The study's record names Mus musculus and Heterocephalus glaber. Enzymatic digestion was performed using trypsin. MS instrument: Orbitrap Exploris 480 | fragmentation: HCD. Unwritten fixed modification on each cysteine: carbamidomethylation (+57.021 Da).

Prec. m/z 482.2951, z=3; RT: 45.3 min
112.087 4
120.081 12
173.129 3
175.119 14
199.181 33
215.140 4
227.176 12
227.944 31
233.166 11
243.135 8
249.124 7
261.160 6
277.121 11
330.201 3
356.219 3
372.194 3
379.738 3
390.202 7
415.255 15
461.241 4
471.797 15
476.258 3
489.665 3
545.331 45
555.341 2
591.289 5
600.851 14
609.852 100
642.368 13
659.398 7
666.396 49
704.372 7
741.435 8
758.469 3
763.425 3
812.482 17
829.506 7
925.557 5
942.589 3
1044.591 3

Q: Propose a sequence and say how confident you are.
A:
1. ILEFIAVSQLRR: almost certain

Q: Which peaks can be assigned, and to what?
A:
- imm. R-NH3, 112.087
- imm. F, 120.081
- y1, 175.119
- a2, 199.181
- int LE-CO, 215.140
- b2, 227.176
- int FI-CO, 233.166
- int LE, 243.135
- int EF-CO, 249.124
- int FI, 261.160
- int EF, 277.121
- y5²⁺, 330.201
- b3, 356.219
- int LEF-H2O, 372.194
- y6²⁺, 379.738
- int LEF, 390.202
- y7²⁺, 415.255
- int EFIA, 461.241
- y8²⁺, 471.797
- y9²⁺, 545.331
- y4-NH3, 555.341
- y10-H2O²⁺, 600.851
- y10²⁺, 609.852
- y5-NH3, 642.368
- y5, 659.398
- y11²⁺, 666.396
- y6-NH3, 741.435
- y6, 758.469
- y7-NH3, 812.482
- y7, 829.506
- y8-NH3, 925.557
- y8, 942.589

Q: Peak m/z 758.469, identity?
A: Ion y6 is the peak at m/z 758.469: the last 6 residues (VSQLRR), charge 1+.

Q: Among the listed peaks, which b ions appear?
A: b2 and b3.

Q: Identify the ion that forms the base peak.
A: The peak at m/z 609.852 is assigned to y10²⁺, which represents the last 10 residues (EFIAVSQLRR), charge 2+.